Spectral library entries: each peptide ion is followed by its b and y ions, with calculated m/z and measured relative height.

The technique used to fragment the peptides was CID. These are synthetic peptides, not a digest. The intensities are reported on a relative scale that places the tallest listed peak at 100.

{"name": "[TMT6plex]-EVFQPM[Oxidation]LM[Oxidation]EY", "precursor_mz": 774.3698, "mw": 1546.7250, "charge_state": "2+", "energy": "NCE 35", "mz_array": [733.408, 815.331, 1090.458, 605.350, 458.281, 943.390, 1237.616, 977.496, 571.243, 359.213, 311.124, 1189.527], "intensity_array": [100, 76, 22, 17, 13, 13, 10, 9, 4, 3, 2, 2], "annotation": ["b4", "y6", "y8", "b3", "b2", "y7", "b8", "b6", "y4", "b1", "y2", "y9"]}

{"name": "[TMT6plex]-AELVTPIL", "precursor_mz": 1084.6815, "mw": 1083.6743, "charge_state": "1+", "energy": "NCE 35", "mz_array": [743.450, 642.402, 543.334, 953.587, 430.250, 840.503, 542.355], "intensity_array": [100, 78, 48, 42, 31, 4, 2], "annotation": ["b5", "b4", "b3", "b7", "b2", "b6", "y5"]}

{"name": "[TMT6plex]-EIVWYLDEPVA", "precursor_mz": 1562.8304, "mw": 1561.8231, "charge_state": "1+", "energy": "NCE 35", "mz_array": [1277.661, 1148.619, 920.508, 757.445, 1033.592, 1473.783, 571.365, 1374.714, 472.297, 992.472], "intensity_array": [100, 71, 29, 22, 22, 19, 13, 5, 4, 1], "annotation": ["b8", "b7", "b5", "b4", "b6", "b10", "b3", "b9", "b2", "y8"]}

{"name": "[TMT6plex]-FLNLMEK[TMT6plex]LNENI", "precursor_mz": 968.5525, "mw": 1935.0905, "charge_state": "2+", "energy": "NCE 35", "mz_array": [903.005, 845.984, 781.462, 724.441, 667.899, 604.366, 717.450, 1219.655, 1446.782, 848.490, 1088.615, 977.533, 377.239, 490.323, 1332.740, 1447.875, 1559.866, 1334.791, 723.895, 780.437], "intensity_array": [100, 60, 34, 21, 20, 14, 13, 12, 11, 10, 10, 9, 8, 8, 7, 7, 7, 5, 2, 2], "annotation": ["b11++", "b10++", "b9++", "b8++", "b7++", "b3", "b4", "y8", "y10", "b5", "y7", "b6", "b1", "b2", "y9", "b8", "y11", "b7", "y10++", "y11++"]}

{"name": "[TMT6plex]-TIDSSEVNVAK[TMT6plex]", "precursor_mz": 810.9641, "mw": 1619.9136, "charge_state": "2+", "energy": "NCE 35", "mz_array": [559.329, 1062.599, 447.313, 376.276, 862.436, 759.493, 660.424, 1245.652, 1177.626, 1174.615, 961.504, 733.393, 1075.547, 331.218, 444.302, 546.381, 888.535, 975.567, 1290.710, 646.361], "intensity_array": [100, 80, 27, 26, 25, 23, 22, 21, 20, 19, 18, 17, 13, 12, 12, 9, 9, 9, 9, 8], "annotation": ["b3", "y8", "y2", "y1", "b6", "y5", "y4", "b10", "y9", "b9", "b7", "b5", "b8", "b1", "b2", "y3", "y6", "y7", "y10", "b4"]}

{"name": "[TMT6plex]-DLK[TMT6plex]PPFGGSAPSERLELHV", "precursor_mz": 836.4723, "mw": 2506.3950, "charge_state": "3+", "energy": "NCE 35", "mz_array": [815.539, 798.412, 714.916, 1070.594, 1079.584, 1127.136, 679.398, 1082.110, 578.860, 408.273, 345.197, 763.443, 1692.870, 635.882, 846.939, 1351.696, 766.457, 607.371, 1025.568, 1150.621, 458.281, 749.886, 806.959, 871.480, 456.800, 676.352, 949.530, 1237.654, 1294.675, 368.229, 540.296, 610.356, 647.841, 895.500, 912.592, 982.532, 1006.073, 1195.665, 1428.825, 1498.765, 1595.818, 255.145, 505.326, 575.814, 1156.713, 1270.756], "intensity_array": [100, 83, 76, 69, 65, 65, 62, 55, 45, 41, 38, 34, 31, 28, 28, 28, 24, 21, 21, 21, 17, 17, 17, 17, 14, 10, 10, 10, 10, 7, 7, 7, 7, 7, 7, 7, 7, 7, 7, 7, 7, 3, 3, 3, 3, 3], "annotation": ["b3", "y15++", "b10++", "b16++", "y9", "b17++", "b9++", "y18++", "b6++", "b3++", "b1", "b11++", "y16", "b8++", "y16++", "y13", "y6", "b7++", "y17++", "y10", "b2", "y14++", "b12++", "b13++", "b4++", "y13++", "b14++", "y11", "y12", "y3", "y9++", "y5", "y12++", "y7", "b4", "y8", "b15++", "b18++", "b10", "y14", "y15", "y2", "b5++", "y10++", "b6", "b8"]}

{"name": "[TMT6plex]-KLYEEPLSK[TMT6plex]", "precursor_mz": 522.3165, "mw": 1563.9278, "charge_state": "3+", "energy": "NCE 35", "mz_array": [337.226, 595.337, 551.821, 892.498, 376.276, 446.753, 463.308, 673.445, 495.279, 401.747, 576.392, 763.455, 471.349, 634.413, 382.231, 466.269, 547.800, 802.487, 288.700, 317.710, 604.342], "intensity_array": [100, 74, 53, 48, 42, 42, 42, 37, 25, 14, 10, 9, 8, 8, 7, 6, 2, 2, 1, 1, 1], "annotation": ["y4++", "b8++", "b7++", "b5", "y1", "b5++", "y2", "y4", "b6++", "y5++", "y3", "b4", "b2", "b3", "b4++", "y6++", "y7++", "y5", "y3++", "b3++", "y8++"]}

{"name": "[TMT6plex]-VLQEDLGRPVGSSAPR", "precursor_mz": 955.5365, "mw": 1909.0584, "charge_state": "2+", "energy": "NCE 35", "mz_array": [814.451, 1096.622, 770.416, 1140.657, 868.481, 548.815, 791.421, 927.535, 699.424, 1211.649, 819.954, 570.381, 926.517, 1638.901, 329.239, 442.323, 784.436, 574.294, 983.538, 1735.954, 343.209, 517.273, 740.920, 984.556, 1336.779, 1393.800, 1567.864, 272.172, 734.879, 1480.832, 606.328, 697.404, 1237.710], "intensity_array": [100, 79, 27, 15, 14, 13, 13, 13, 11, 10, 9, 8, 8, 7, 6, 5, 5, 4, 4, 4, 3, 3, 3, 3, 3, 3, 3, 2, 2, 2, 1, 1, 1], "annotation": ["b5", "y11", "y8", "b8", "b15++", "y11++", "y15++", "b6", "b4", "y12", "b14++", "b3", "y9", "b14", "b1", "b2", "b13++", "y6", "y10", "b15", "y3", "y5", "b12++", "b7", "b10", "b11", "b13", "y2", "y14++", "b12", "y12++", "b11++", "b9"]}

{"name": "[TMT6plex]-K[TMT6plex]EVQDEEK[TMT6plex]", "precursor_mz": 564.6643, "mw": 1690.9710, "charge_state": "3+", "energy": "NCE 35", "mz_array": [529.816, 634.361, 358.739, 472.302, 408.273, 749.388, 376.276, 658.859, 505.318, 594.337, 877.446, 294.218, 976.515, 553.282, 943.598, 1058.625, 716.471, 815.539, 317.684, 375.198, 439.227, 1105.557], "intensity_array": [100, 54, 39, 23, 18, 18, 17, 15, 13, 10, 9, 6, 5, 4, 3, 3, 2, 2, 1, 1, 1, 1], "annotation": ["b5++", "y3", "b2++", "b4++", "b3++", "y4", "y1", "b7++", "y2", "b6++", "y5", "b1++", "y6", "y7++", "b4", "b5", "b2", "b3", "y3++", "y4++", "y5++", "y7"]}